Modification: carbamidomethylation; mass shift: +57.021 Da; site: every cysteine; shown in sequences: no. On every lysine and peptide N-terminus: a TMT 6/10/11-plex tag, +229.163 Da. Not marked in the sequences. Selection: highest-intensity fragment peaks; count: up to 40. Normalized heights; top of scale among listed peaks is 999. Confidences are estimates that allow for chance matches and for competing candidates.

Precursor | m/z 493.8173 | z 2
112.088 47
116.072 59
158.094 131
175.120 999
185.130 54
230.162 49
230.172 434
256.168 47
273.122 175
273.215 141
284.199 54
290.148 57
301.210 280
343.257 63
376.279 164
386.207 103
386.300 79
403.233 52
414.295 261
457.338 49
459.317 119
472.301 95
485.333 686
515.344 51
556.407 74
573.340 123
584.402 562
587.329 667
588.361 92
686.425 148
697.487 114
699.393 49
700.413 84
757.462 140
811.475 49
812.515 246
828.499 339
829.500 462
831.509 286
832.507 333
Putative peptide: AIAVLDR (confident)
PTMs: only the fixed ones
Mass error: +7.8 ppm
Share of listed intensity explained: 61%
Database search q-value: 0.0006
Organism: Desulfitobacterium hafniense
Observed mass: 985.620 Da
Residues the ladder does not order: none
Ions assigned:
175.120,y(1)
485.333,b(3)
584.402,b(4)
230.172,cleaved tag
301.210,b(1)
414.295,b(2)
812.515,b(6)
273.122,y(2)-NH3
686.425,y(6)
273.215,a(1)
158.094,y(1)-NH3
573.340,y(5)
697.487,b(5)
386.207,y(3)-NH3
386.300,a(2)
556.407,a(4)
290.148,y(2)
185.130,internal IA
284.199,internal IAV
403.233,y(3)
457.338,a(3)
112.088,imm. R-NH3

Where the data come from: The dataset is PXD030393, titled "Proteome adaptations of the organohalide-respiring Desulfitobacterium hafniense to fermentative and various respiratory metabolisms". Sampled organism(s): Desulfitobacterium hafniense DCB-2. Protease: trypsin. Acquired on Orbitrap Fusion Lumos with HCD.